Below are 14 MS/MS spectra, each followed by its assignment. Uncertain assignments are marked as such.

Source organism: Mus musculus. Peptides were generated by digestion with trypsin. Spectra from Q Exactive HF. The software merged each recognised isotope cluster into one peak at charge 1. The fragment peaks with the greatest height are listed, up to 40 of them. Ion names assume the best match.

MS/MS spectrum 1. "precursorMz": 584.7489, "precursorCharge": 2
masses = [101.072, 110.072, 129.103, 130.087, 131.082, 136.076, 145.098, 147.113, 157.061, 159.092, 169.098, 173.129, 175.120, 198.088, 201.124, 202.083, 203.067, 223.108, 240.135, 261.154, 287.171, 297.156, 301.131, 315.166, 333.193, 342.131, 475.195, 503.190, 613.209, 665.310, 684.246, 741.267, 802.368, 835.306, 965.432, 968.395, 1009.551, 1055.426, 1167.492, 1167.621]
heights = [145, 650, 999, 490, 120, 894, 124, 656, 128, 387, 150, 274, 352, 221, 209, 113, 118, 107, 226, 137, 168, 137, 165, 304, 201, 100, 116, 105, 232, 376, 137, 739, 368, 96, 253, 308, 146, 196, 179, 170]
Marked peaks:
- y1 +K, 147.113
- y2 +W, 333.193
- y5 +C[Carbamidomethyl]AT, 665.310
- y6 +H, 802.368
- y7 +Y, 965.432
- b2 +SD, 203.067
- b4 +YH, 503.190
- b7 +C[Carbamidomethyl]AT, 835.306
- y1-H2O, 129.103
- y1-NH3, 130.087
- a4, 475.195
- p, 1167.492
- int(YH), 301.131
- Imm-H, 110.072
- Imm-Y, 136.076
- Imm-W, 159.092
Proposed sequence: SDYHC[Carbamidomethyl]ATWK at M+1, probability 0.99
Elemental formula: C51H70N14O16S; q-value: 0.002; Order not shown by the fragments: S1-D2, C5-T7

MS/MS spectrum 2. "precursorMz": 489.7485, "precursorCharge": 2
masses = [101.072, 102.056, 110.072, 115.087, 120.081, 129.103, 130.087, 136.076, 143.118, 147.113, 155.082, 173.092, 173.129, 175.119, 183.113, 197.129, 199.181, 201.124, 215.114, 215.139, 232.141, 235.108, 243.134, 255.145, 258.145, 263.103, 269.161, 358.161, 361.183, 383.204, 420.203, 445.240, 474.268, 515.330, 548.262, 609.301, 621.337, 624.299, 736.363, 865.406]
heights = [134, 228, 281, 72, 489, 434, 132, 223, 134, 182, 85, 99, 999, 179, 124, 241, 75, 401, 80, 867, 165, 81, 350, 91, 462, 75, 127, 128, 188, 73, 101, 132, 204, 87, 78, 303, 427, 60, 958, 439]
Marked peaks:
- y1 +R, 175.119
- y2 +E[Carbamidomethyl], 361.183
- y3 +L, 474.268
- y4 +F, 621.337
- y5 +D, 736.363
- y6 +E, 865.406
- b2 +IE, 243.134
- b3 +D, 358.161
- a2, 215.139
- int(DF-CO), 235.108
- int(DF), 263.103
- Imm-E, 102.056
- Imm-F, 120.081
Proposed sequence: IEDFLE[Carbamidomethyl]R, probability 0.55

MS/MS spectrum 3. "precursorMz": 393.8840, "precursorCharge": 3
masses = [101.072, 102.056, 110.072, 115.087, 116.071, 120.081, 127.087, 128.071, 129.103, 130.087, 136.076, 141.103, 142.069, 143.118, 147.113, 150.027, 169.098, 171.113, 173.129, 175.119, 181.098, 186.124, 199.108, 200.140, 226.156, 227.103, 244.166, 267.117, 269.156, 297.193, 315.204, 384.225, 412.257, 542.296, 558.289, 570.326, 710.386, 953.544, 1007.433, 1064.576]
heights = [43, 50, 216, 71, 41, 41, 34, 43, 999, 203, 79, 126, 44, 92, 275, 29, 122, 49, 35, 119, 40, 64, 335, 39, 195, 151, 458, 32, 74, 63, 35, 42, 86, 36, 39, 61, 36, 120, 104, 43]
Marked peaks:
- y1 +K, 147.113
- y2 +P, 244.166
- y3 +A, 315.204
- y4 +P, 412.257
- y6 +SA, 570.326
- y9 +PTK[Carbamidomethyl], 953.544
- b2 +PE, 227.103
- y1-H2O, 129.103
- y1-NH3, 130.087
- y2-H2O, 226.156
- y3-H2O, 297.193
- y10-H2O, 1064.576
- a2, 199.108
- int(PTK[Carbamidomethyl]), 384.225
- int(PTK[Carbamidomethyl]SA), 542.296
- Imm-E, 102.056
Proposed sequence: PEPTK[Carbamidomethyl]SAPAPK, probability 0.70

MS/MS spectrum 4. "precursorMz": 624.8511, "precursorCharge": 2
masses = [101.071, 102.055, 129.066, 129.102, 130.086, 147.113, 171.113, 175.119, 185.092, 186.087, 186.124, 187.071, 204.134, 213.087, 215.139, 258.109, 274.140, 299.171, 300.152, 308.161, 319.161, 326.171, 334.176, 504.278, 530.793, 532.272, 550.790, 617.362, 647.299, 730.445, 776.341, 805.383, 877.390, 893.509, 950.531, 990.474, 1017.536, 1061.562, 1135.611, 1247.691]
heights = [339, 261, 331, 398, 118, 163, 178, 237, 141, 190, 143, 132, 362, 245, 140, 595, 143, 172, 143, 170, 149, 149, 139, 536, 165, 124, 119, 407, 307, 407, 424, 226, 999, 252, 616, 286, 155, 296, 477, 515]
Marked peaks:
- y1 +K, 147.113
- y2 +G, 204.134
- y3 +D, 319.161
- y4 +K[Carbamidomethyl], 504.278
- y5 +I, 617.362
- y6 +L, 730.445
- y7 +Y, 893.509
- y8 +G, 950.531
- y10 +GQ, 1135.611
- b2 +IG, 171.113
- b3 +Q, 299.171
- y1-H2O, 129.102
- y1-NH3, 130.086
- y2-H2O, 186.124
- y9-NH3, 1061.562
- y9-H2O(2+), 530.793
- int(GYL), 334.176
- Imm-Q, 101.071
Proposed sequence: IGQGYLIK[Carbamidomethyl]DGK, probability 0.70

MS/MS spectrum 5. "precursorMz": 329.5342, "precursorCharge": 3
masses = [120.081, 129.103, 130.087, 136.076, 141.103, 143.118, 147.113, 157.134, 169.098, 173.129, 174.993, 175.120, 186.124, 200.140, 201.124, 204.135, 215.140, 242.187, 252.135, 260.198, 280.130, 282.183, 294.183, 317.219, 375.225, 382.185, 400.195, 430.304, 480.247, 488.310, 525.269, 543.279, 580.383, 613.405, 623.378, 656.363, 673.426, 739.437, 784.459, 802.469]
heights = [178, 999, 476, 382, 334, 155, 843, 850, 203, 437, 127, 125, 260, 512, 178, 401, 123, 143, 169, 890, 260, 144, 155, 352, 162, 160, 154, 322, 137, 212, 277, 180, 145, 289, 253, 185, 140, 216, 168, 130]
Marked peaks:
- y1 +K, 147.113
- y2 +L, 260.198
- y3 +D, 375.225
- y4 +I, 488.310
- y5 +K[Carbamidomethyl], 673.426
- y6 +E, 802.469
- y1-H2O, 129.103
- y1-NH3, 130.087
- y2-H2O, 242.187
- y6-H2O, 784.459
- a2, 157.134
- int(EK[Carbamidomethyl]ID), 543.279
Proposed sequence: ALEK[Carbamidomethyl]IDLK, probability 0.70

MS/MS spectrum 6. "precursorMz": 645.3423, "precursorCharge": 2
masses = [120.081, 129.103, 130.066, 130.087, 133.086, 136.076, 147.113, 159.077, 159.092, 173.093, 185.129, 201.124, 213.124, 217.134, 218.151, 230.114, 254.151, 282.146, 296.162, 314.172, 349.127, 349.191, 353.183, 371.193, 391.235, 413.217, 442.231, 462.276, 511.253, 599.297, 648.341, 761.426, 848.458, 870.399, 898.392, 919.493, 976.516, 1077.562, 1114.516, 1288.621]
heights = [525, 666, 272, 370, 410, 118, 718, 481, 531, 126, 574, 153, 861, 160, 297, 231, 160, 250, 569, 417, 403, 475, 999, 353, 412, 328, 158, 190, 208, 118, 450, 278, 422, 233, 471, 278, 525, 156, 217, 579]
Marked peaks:
- y1 +K, 147.113
- y2 +A, 218.151
- y3 +M, 349.191
- y4 +I, 462.276
- y6 +AD, 648.341
- y7 +L, 761.426
- y8 +S, 848.458
- y9 +A, 919.493
- y10 +G, 976.516
- y11 +T, 1077.562
- b2 +[Formyl]-AI, 213.124
- b3 +T, 314.172
- b4 +G, 371.193
- b5 +A, 442.231
- y1-H2O, 129.103
- y1-NH3, 130.087
- y2-NH3, 201.124
- b3-H2O, 296.162
- b4-H2O, 353.183
- b6-H2O, 511.253
- a2, 185.129
- int(TG), 159.077
- int(TGA), 230.114
Proposed sequence: [Formyl]-AITGASLADIMAK, probability 0.90
Elemental formula: C55H96N14O19S; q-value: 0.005; Order not shown by the fragments: A1-I2, A8-D9

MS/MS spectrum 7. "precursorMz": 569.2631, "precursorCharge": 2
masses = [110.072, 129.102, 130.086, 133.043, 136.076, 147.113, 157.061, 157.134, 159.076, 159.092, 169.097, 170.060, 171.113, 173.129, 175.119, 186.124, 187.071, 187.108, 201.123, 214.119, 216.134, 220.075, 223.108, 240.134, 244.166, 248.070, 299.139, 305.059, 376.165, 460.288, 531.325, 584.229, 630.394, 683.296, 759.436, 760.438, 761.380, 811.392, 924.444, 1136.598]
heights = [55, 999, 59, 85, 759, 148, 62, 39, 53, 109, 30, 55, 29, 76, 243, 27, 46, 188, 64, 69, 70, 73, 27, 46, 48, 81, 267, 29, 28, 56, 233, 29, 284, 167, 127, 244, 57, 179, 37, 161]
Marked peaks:
- y1 +K, 147.113
- y5, 584.229
- y6 +V, 683.296
- y7 +K, 811.392
- y1-H2O, 129.102
- y1-NH3, 130.086
- y2-H2O, 186.124
- y2-NH3, 187.108
- a2, 299.139
- Imm-Y, 136.076
Proposed sequence: YYKVDENGK with a sodium ion in place of a proton (+21.982 Da) (unlocalised), probability 0.90

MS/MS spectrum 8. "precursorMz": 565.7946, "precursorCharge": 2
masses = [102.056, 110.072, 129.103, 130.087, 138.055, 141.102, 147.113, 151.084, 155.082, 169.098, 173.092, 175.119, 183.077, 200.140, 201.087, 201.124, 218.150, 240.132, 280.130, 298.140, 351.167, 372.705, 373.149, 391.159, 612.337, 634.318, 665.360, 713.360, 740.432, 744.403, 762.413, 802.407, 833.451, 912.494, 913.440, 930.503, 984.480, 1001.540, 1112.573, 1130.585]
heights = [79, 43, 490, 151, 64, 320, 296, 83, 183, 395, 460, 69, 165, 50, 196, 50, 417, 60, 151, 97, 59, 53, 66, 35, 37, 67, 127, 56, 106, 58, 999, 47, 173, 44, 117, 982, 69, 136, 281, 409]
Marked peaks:
- y1 +K, 147.113
- y2 +A, 218.150
- y6, 665.360
- y8 +AP, 833.451
- y9 +P, 930.503
- y10 +A, 1001.540
- b2 +EA, 201.087
- b3 +P, 298.140
- b8, 762.413
- b9 +E[Cation:Na], 913.440
- b10 +A, 984.480
- y1-H2O, 129.103
- y1-NH3, 130.087
- y2-H2O, 200.140
- y2-NH3, 201.124
- y9-H2O, 912.494
- b2-H2O, 183.077
- b3-H2O, 280.130
- b4-H2O, 351.167
- b8-H2O, 744.403
- b8-H2O(2+), 372.705
- a1, 102.056
- a2, 173.092
- p, 1130.585
- int(AP-CO), 141.102
- int(AP), 169.098
- int(APA), 240.132
Proposed sequence: EAPAPPKAEAK + a sodium ion in place of a proton (+21.982 Da) (site open), probability 0.90

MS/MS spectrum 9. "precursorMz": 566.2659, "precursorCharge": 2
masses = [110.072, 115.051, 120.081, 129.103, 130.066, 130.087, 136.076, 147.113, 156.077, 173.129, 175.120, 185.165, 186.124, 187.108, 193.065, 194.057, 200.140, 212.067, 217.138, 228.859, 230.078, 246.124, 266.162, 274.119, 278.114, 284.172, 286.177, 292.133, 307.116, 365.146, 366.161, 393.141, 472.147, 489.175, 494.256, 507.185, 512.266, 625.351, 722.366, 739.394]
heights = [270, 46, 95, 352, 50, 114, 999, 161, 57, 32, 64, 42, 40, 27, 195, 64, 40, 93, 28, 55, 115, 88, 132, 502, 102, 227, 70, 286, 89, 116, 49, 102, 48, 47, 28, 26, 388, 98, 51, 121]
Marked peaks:
- y1 +K, 147.113
- y2 +H, 284.172
- y4 +PM, 512.266
- y5 +L, 625.351
- y6 +N, 739.394
- b2 +[Formyl]-SN, 230.078
- b3 +Y, 393.141
- b4 +N, 507.185
- y1-H2O, 129.103
- y1-NH3, 130.087
- y2-H2O, 266.162
- y4-H2O, 494.256
- y6-NH3, 722.366
- b2-H2O, 212.067
- b4-H2O, 489.175
- a3, 365.146
- int(NY), 278.114
- int(PMH), 366.161
- Imm-H, 110.072
- Imm-Y, 136.076
Proposed sequence: [Formyl]-SNYNLPMHK, probability 0.90
Elemental formula: C49H74N14O15S; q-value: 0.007; Order not shown by the fragments: S1-N2, P6-M7

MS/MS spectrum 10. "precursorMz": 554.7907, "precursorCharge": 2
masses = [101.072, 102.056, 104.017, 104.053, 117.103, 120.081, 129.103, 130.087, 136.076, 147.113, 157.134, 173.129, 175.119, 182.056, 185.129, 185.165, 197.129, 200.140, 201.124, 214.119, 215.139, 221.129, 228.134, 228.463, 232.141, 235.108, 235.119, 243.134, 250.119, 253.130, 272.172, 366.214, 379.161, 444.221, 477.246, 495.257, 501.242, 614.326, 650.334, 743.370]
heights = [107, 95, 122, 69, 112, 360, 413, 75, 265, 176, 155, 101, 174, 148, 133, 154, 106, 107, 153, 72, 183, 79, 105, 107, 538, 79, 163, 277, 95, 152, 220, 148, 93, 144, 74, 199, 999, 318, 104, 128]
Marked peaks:
- y1 +R, 175.119
- y2 +G, 232.141
- y4 +PD, 444.221
- y5 +G, 501.242
- y6 +I, 614.326
- y7 +E, 743.370
- b2 +VH[Oxidation], 253.130
- b3 +I, 366.214
- b4 +E, 495.257
- b2-H2O, 235.119
- b4-H2O, 477.246
- int(IE-CO), 215.139
- int(IE), 243.134
- Imm-E, 102.056
Proposed sequence: VH[Oxidation]IEIGPDGR, probability 0.75

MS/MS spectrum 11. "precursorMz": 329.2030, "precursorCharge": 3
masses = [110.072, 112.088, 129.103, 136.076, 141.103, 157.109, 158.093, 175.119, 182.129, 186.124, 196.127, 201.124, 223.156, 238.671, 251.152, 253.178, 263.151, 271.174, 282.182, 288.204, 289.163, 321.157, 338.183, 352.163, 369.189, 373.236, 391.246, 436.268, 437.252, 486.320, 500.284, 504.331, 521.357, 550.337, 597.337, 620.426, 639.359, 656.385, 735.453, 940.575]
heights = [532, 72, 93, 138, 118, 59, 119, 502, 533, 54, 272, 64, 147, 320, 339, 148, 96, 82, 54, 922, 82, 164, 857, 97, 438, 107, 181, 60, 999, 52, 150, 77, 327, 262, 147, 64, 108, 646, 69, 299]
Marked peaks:
- y1 +R, 175.119
- y2 +Y, 338.183
- y3 +V, 437.252
- y4 +I, 550.337
- y5 +K[Carbamidomethyl], 735.453
- b2 +HL, 251.152
- b3 +K[Carbamidomethyl], 436.268
- y1-H2O, 157.109
- y1-NH3, 158.093
- y2-NH3, 321.157
- a2, 223.156
- Imm-H, 110.072
- Imm-R-NH3, 112.088
- Imm-Y, 136.076
Proposed sequence: HLK[Carbamidomethyl]IVYR, probability 0.90
Elemental formula: C46H76N14O10; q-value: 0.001; Order not shown by the fragments: H1-L2

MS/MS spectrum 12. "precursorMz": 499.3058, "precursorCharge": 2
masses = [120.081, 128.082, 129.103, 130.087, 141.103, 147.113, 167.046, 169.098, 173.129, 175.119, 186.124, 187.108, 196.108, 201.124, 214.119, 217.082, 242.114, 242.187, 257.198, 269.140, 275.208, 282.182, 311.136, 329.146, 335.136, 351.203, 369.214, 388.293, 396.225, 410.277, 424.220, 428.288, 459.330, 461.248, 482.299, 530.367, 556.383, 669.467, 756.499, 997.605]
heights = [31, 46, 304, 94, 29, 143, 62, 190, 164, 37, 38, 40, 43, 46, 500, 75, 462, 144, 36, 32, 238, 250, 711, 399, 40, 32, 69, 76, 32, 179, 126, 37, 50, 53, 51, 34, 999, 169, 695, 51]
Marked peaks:
- y1 +K, 147.113
- y2 +K, 275.208
- y3 +L, 388.293
- y4 +A, 459.330
- y5 +P, 556.383
- y6 +L, 669.467
- y7 +S, 756.499
- y8(2+) +V, 428.288
- b3 +[Formyl]-GGV, 242.114
- b4 +S, 329.146
- y1-H2O, 129.103
- y1-NH3, 130.087
- y2-H2O, 257.198
- b4-H2O, 311.136
- b5-H2O, 424.220
- a3, 214.119
- p, 997.605
- int(PA-CO), 141.103
- int(PA), 169.098
- int(SL-CO), 173.129
- int(VS), 187.108
- int(SL), 201.124
- int(LK), 242.187
- int(LPA), 282.182
- int(SLPA), 369.214
- int(PALK), 410.277
Proposed sequence: [Formyl]-GGVSLPALKK, probability 0.90
Elemental formula: C45H80N12O13; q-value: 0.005; Order not shown by the fragments: G1-G2

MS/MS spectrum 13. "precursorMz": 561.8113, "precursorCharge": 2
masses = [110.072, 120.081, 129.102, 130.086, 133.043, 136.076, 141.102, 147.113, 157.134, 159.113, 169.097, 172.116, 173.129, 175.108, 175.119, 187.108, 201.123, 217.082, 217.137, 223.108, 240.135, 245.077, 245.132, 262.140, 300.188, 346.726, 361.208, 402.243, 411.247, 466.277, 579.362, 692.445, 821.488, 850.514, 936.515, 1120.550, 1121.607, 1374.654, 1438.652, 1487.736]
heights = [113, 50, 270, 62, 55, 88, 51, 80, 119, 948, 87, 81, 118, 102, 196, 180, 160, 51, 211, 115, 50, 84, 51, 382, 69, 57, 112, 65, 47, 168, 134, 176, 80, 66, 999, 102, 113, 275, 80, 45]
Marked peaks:
- y1 +R, 175.119
- y3 +YK, 466.277
- y4 +I, 579.362
- y5 +L, 692.445
- y5(2+), 346.726
- y6 +E, 821.488
- y6(2+), 411.247
- y7 +N[Deamidated], 936.515
- b2 +SV, 187.108
- y6-H2O(2+), 402.243
- b2-H2O, 169.097
- a2, 159.113
- int(N[Deamidated]E-CO), 217.082
- int(N[Deamidated]E), 245.077
- Imm-Y, 136.076
Proposed sequence: SVN[Deamidated]ELIYKR, probability 0.99
Elemental formula: C50H83N13O16; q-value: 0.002; Order not shown by the fragments: S1-V2, Y7-K8

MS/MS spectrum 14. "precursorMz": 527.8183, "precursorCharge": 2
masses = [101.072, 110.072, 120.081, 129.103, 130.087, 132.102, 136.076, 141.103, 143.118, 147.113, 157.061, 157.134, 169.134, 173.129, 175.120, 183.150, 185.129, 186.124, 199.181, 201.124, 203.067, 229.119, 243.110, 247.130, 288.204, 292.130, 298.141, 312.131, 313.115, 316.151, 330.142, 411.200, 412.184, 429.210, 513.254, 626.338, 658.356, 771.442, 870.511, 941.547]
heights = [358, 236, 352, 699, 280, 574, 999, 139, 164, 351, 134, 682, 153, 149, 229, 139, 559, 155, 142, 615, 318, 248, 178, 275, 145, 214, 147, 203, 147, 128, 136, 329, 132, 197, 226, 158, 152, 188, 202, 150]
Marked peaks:
- y1 +K, 147.113
- y4 +K[Carbamidomethyl]YY, 658.356
- y5 +L, 771.442
- y6 +V, 870.511
- y7 +A, 941.547
- b2 +LA, 185.129
- y1-H2O, 129.103
- y1-NH3, 130.087
- a2, 157.134
- Imm-Y, 136.076
Proposed sequence: LAVLK[Carbamidomethyl]YYK, probability 0.70